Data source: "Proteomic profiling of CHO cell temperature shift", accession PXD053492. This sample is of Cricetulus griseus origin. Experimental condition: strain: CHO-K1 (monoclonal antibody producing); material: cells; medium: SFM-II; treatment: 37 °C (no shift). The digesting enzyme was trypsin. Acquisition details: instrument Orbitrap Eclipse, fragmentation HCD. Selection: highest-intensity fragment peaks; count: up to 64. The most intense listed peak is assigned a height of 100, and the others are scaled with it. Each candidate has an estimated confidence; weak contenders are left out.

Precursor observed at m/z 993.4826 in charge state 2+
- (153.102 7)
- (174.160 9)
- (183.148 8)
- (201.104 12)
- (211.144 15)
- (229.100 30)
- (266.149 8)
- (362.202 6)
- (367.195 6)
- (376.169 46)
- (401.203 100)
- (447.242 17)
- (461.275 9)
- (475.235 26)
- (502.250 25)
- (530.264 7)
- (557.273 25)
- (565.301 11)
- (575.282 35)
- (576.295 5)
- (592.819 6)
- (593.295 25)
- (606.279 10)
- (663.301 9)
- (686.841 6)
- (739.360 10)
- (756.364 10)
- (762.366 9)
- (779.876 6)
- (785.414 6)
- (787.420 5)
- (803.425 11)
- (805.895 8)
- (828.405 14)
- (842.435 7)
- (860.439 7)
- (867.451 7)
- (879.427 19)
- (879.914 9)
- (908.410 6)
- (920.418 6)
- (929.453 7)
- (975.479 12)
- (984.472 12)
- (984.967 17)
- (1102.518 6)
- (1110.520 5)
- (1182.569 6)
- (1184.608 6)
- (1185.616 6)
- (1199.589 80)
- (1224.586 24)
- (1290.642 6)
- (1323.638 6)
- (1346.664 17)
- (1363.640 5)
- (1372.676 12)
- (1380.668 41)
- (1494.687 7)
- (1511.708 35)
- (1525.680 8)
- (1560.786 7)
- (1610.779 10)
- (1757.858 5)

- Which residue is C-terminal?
  The residue is lysine (K).

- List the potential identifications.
  PMFVMGVNQDKYDNSLK
Confidence: fairly confident

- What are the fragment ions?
  - y4, 461.275
- y5, 576.295
- y6, 739.360
- y7, 867.451
- y10, 1224.586
- y11, 1323.638
- y12, 1380.668
- y13, 1511.708
- y13++, 756.364
- y14, 1610.779
- y14++, 805.895
- y15, 1757.858
- y15++, 879.427
- b2, 229.100
- b3, 376.169
- b4, 475.235
- b5, 606.279
- b6, 663.301
- b7, 762.366
- b13, 1525.680
- b16++, 920.418
- y12-NH3, 1363.640
- y13-NH3, 1494.687
- a2, 201.104
- a4, 447.242
- precursor-H2O++, 984.472
- precursor-NH3++, 984.967

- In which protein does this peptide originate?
  Glyceraldehyde-3-phosphate dehydrogenase (GAPDH, P17244), residues 127 to 143; number of other genes with the same peptide: 11.

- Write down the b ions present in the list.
  b2, b3, b4, b5, b6, b7, b13 and b16.